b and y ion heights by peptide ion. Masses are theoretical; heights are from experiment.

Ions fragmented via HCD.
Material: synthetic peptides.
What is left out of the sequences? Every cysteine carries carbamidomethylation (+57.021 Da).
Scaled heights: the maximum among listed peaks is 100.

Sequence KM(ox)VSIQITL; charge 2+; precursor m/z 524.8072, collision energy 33
132.102  26 (y1), 233.150  89 (y2), 276.138  6 (b2), 288.165  2 (b5++), 346.234  2 (y3), 352.194  16 (b6++), 375.206  7 (b3), 459.260  17 (b8++),
462.238  12 (b4), 474.292  3 (y4), 575.322  54 (b5), 587.376  2 (y5), 703.381  100 (b6), 816.465  41 (b7), 917.512  6 (b8)

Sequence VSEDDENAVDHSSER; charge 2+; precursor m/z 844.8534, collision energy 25
175.119  14 (y1), 187.108  5 (b2), 304.162  4 (y2), 316.150  3 (b3), 391.194  14 (y3), 431.177  9 (b4), 478.226  37 (y4), 546.204  21 (b5),
572.255  25 (y10++), 615.284  66 (y5), 629.768  45 (y11++), 675.247  12 (b6), 687.282  29 (y12++), 730.311  100 (y6), 751.803  66 (y13++), 789.290  10 (b7),
795.319  90 (y14++), 829.380  62 (y7), 860.327  25 (b8), 900.417  44 (y8), 959.395  17 (b9), 1014.460  51 (y9), 1074.422  16 (b10), 1143.503  28 (y10),
1211.481  23 (b11), 1258.529  14 (y11), 1298.513  10 (b12), 1373.556  13 (y12), 1502.599  5 (y13), 1514.588  16 (b14)

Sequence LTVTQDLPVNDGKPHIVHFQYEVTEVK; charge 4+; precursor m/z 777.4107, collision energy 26
147.113  12 (y1), 215.139  58 (b2), 246.181  25 (y2), 314.207  4 (b3), 375.224  2 (y3), 415.255  17 (b4), 476.271  4 (y4), 539.286  4 (b15+++),
543.314  6 (b5), 571.790  3 (y9++), 575.340  4 (y5), 637.676  9 (y16+++), 640.320  14 (y10++), 658.341  10 (b6), 689.854  6 (y11++), 704.383  5 (y6),
714.032  10 (y18+++), 746.396  6 (y12++), 747.399  8 (b20+++), 779.406  100 (y20+++), 817.101  36 (y21+++), 855.443  44 (y22+++), 863.452  35 (y14++), 864.968  5 (b16++),
867.446  9 (y7), 898.129  40 (y23+++), 931.812  66 (y24+++), 956.010  16 (y16++), 964.835  28 (y25+++), 995.504  7 (y8), 998.517  8 (y26+++), 1013.523  8 (y17++),
1070.545  14 (y18++), 1120.079  5 (y19++), 1120.595  6 (b20++), 1142.573  7 (y9), 1168.605  72 (y20++), 1225.147  7 (y21++), 1279.632  6 (y10), 1282.661  8 (y22++),
1378.700  3 (y11)

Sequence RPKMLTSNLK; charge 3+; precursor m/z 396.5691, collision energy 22
147.113  19 (y1), 254.161  26 (b2), 257.152  16 (b4++), 260.197  4 (y2), 281.663  6 (y5++), 313.694  31 (b5++), 338.205  7 (y6++), 364.218  3 (b6++),
374.240  4 (y3), 382.256  39 (b3), 403.726  9 (y7++), 461.272  31 (y4), 464.755  12 (b8++), 467.773  11 (y8++), 513.297  22 (b4), 516.299  5 (y9++),
562.320  100 (y5), 626.381  4 (b5), 675.404  42 (y6), 806.444  8 (y7)

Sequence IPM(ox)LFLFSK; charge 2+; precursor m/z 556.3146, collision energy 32
147.113  5 (y1), 211.144  3 (b2), 234.145  9 (y2), 358.180  5 (b3), 381.213  5 (y3), 451.246  1 (y7++), 471.264  1 (b4), 494.297  4 (y4),
499.773  100 (y8++), 618.332  4 (b5), 641.366  6 (y5), 731.416  1 (b6), 754.450  11 (y6), 878.484  1 (b7), 901.485  7 (y7), 998.538  5 (y8)

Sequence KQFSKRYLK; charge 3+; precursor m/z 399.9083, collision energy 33
147.113  84 (y1), 260.197  19 (y2), 388.232  21 (b6++), 397.748  28 (y6++), 423.260  17 (y3), 471.282  50 (y7++), 526.306  100 (b8++), 535.311  34 (y8++),
579.361  22 (y4), 707.456  35 (y5), 794.488  90 (y6), 941.557  45 (y7)

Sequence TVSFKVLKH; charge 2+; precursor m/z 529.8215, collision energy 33
156.077  100 (y1), 201.123  23 (b2), 284.172  7 (y2), 288.155  8 (b3), 386.247  2 (y6++), 397.256  7 (y3), 429.763  24 (y7++), 479.298  5 (y8++),
496.324  9 (y4), 563.319  5 (b5), 624.419  9 (y5), 662.387  16 (b6), 771.488  9 (y6), 775.471  11 (b7), 858.520  43 (y7), 903.566  3 (b8)

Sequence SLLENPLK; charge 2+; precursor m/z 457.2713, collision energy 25
147.113  2 (y1), 201.123  30 (b2), 260.197  1 (y2), 314.207  3 (b3), 357.213  6 (y6++), 357.250  5 (y3), 413.755  3 (y7++), 443.250  1 (b4),
471.293  9 (y4), 557.293  1 (b5), 600.335  26 (y5), 654.346  1 (b6), 713.419  100 (y6), 767.430  1 (b7), 826.503  1 (y7)

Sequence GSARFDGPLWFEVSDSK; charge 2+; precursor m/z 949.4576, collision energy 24
147.113  9 (y1), 234.145  84 (y2), 349.172  11 (y3), 372.199  7 (b4), 436.204  41 (y4), 519.267  3 (b5), 535.272  24 (y5), 544.270  5 (b10++),
617.804  4 (b11++), 634.294  100 (b6), 664.315  20 (y6), 682.325  7 (b12++), 691.316  8 (b7), 731.859  4 (b13++), 811.383  26 (y7), 832.889  3 (b15++),
876.405  4 (b16++), 877.431  6 (y15++), 901.453  25 (b9), 997.463  12 (y8), 1087.532  26 (b10), 1207.599  3 (y10), 1234.600  14 (b11), 1264.621  50 (y11),
1363.643  19 (b12), 1379.648  3 (y12), 1462.711  20 (b13), 1526.716  4 (y13), 1549.743  6 (b14), 1664.770  36 (b15), 1751.802  4 (b16)

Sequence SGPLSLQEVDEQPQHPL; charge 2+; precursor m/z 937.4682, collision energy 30
132.102  1 (y1), 145.061  1 (b2), 229.155  39 (y2), 242.114  74 (b3), 355.198  20 (b4), 366.214  40 (y3), 442.230  23 (b5), 494.272  2 (y4),
555.314  11 (b6), 591.325  100 (y5), 683.372  7 (b7), 719.383  8 (y6), 812.415  12 (b8), 848.426  17 (y7), 865.441  8 (y15++), 911.483  5 (b9),
963.453  38 (y8), 1026.510  3 (b10), 1062.521  23 (y9), 1155.553  4 (b11), 1191.564  28 (y10), 1283.611  3 (b12), 1319.623  24 (y11), 1432.707  21 (y12),
1519.739  17 (y13)

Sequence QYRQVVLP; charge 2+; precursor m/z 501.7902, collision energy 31
116.071  100 (y1), 229.155  30 (y2), 288.648  5 (b4++), 338.182  26 (b5++), 387.716  9 (b6++), 448.230  4 (b3), 576.289  10 (b4), 675.357  43 (b5),
774.426  95 (b6), 887.510  83 (b7)

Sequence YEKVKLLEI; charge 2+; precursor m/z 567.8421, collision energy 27
132.102  30 (y1), 261.145  19 (y2), 293.113  68 (b2), 374.229  5 (y3), 381.231  2 (b6++), 421.208  11 (b3), 421.789  44 (y7++), 437.773  13 (b7++),
486.310  20 (y8++), 487.313  4 (y4), 502.295  86 (b8++), 520.277  27 (b4), 615.408  31 (y5), 648.372  9 (b5), 714.476  47 (y6), 761.456  26 (b6),
842.571  100 (y7), 874.540  52 (b7), 971.614  18 (y8), 1003.582  36 (b8)